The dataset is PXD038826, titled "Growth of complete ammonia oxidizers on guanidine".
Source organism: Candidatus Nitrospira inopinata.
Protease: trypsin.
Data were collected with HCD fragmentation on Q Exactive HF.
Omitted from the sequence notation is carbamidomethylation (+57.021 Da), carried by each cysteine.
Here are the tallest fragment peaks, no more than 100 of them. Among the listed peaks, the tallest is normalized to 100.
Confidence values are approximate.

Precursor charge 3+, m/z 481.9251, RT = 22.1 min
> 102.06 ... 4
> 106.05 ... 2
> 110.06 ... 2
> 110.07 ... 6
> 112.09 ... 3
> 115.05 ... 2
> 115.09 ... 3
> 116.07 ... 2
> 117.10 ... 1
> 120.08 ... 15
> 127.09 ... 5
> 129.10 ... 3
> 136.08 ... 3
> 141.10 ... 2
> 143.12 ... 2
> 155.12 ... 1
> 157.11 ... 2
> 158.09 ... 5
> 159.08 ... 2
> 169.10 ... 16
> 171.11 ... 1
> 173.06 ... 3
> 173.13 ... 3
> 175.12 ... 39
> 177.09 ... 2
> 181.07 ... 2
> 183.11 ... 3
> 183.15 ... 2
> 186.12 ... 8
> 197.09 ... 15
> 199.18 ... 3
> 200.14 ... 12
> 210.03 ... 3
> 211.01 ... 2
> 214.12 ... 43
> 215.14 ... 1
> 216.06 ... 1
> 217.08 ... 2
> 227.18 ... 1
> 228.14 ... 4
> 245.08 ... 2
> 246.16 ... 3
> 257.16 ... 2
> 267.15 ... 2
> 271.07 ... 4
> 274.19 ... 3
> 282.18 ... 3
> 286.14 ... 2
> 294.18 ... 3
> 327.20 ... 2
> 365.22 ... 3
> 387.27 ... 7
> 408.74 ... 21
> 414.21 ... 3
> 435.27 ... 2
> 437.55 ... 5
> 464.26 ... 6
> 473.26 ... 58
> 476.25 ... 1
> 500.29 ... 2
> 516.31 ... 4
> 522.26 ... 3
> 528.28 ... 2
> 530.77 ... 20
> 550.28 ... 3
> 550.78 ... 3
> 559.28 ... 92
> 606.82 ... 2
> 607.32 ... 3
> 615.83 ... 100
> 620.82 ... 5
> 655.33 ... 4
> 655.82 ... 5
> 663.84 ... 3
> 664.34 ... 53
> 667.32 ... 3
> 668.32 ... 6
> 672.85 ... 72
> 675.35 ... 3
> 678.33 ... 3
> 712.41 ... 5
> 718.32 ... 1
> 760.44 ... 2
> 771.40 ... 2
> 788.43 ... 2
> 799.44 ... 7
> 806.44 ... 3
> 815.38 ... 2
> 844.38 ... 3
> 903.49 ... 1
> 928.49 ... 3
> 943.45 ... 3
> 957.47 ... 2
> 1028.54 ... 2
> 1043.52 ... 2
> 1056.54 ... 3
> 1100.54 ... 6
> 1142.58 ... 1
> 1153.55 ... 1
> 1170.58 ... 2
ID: VNLGDESGRELVR [99%]
Precursor mass error: +4.0 ppm; Source protein: Putative Fe(2+)-trafficking protein YggX (NITINOP_2472, A0A0S4KYH6); Taxon: Candidatus Nitrospira; Residues whose order the peaks leave open: G8-R9
Peak assignments: 175.12 -> y1+ | 274.19 -> y2+ | 387.27 -> y3+ | 516.31 -> y4+ | 365.22 -> y6++ | 408.74 -> y7++ | 473.26 -> y8++ | 530.77 -> y9++ | 559.28 -> y10++ | 615.83 -> y11++ | 672.85 -> y12++ | 214.12 -> b2+ | 327.20 -> b3+ | 1170.58 -> b11+ | 157.11 -> y1-H2O+ | 158.09 -> y1-NH3+ | 257.16 -> y2-NH3+ | 712.41 -> y6-NH3+ | 799.44 -> y7-NH3+ | 928.49 -> y8-NH3+ | 464.26 -> y8-H2O++ | 1043.52 -> y9-NH3+ | 522.26 -> y9-NH3++ | 1100.54 -> y10-NH3+ | 550.28 -> y10-H2O++ | 550.78 -> y10-NH3++ | 606.82 -> y11-H2O++ | 607.32 -> y11-NH3++ | 663.84 -> y12-H2O++ | 664.34 -> y12-NH3++ | 197.09 -> b2-NH3+ | 1153.55 -> b11-NH3+ | 186.12 -> a2+ | 1142.58 -> a11+ | 476.25 -> p-NH3+++ | 143.12 -> int LG-CO | 171.11 -> int LG | 173.06 -> int GD | 200.14 -> int NL-CO | 217.08 -> int ES | 228.14 -> int NL | 245.08 -> int DE | 286.14 -> int LGD | 102.06 -> imm E | 112.09 -> imm R-NH3